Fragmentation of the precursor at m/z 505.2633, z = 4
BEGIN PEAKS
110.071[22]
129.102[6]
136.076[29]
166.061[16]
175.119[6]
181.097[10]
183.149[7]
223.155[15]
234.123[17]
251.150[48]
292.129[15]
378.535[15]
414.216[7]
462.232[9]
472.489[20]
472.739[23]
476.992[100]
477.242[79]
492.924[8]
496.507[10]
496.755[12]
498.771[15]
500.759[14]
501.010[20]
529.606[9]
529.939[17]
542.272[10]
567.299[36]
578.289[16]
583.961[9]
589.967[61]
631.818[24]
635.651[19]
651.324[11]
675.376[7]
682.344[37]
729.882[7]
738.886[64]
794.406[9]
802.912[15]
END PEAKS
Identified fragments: {"476.992": "y15++++", "477.242": "y15++++ isotope", "738.886": "y12++", "589.967": "y14+++", "251.150": "b2", "682.344": "y11++", "567.299": "y9++", "136.076": "imm. Y", "631.818": "y10++", "110.071": "imm. H", "501.010": "prec-NH3++++", "635.651": "y15+++", "802.912": "y13++", "292.129": "int YQ", "223.155": "a2", "498.771": "y8++", "378.535": "y9+++", "500.759": "prec-H2O++++", "181.097": "y3++", "542.272": "b4", "462.232": "y4", "794.406": "y13-NH3++", "492.924": "y12+++", "414.216": "b3", "729.882": "y12-H2O++", "175.119": "y1"}
Best candidate: LHYQLTEHQRIHTGER (high, 99%)
Modified residues: none; Theoretical neutral mass: 2017.0242 Da; Error: -0.1 ppm; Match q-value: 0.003; Neutral mass: 2017.024 Da

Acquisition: Sample details: run type: standard; material: synthetic tryptic peptide pool. MS/MS on Orbitrap Fusion ETD, fragmentation by HCD. The sample consists of synthetic peptides.